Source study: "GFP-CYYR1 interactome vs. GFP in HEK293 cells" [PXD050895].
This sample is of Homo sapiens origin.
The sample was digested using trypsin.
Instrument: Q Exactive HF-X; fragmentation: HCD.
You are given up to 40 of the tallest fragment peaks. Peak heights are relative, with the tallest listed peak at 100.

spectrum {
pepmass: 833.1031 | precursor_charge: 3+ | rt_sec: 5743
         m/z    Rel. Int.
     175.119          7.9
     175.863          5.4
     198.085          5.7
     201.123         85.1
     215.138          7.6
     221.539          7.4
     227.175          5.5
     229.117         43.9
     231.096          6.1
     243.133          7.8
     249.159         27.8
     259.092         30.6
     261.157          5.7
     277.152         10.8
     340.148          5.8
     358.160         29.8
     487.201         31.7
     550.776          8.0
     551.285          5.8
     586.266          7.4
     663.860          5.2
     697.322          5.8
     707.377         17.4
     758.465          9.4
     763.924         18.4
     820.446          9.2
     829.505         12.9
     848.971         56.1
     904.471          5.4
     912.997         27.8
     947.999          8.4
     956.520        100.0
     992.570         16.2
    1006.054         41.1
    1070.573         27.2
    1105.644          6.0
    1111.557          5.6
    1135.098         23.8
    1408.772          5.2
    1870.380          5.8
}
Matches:
1. DIEEVSQGLLSLLGANRAEAQQR [0.99]
Explained intensity: 80%; Bond coverage: 11 of 22; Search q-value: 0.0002; Source protein: Kinetochore protein Spc24 (SPC24, Q8NBT2); Position in protein: 6-28
Labelled peaks:
175.119  y1
550.776  y10++
663.860  y12++
707.377  y13++
763.924  y14++
848.971  y16++
912.997  y17++
956.520  y18++
1006.054  y19++
1070.573  y20++
1135.098  y21++
229.117  b2
358.160  b3
487.201  b4
586.266  b5
947.999  y18-NH3++
340.148  b3-H2O
201.123  a2
215.138  int. IE-CO
227.175  int. LL
231.096  int. EE-CO
243.133  int. IE
259.092  int. EE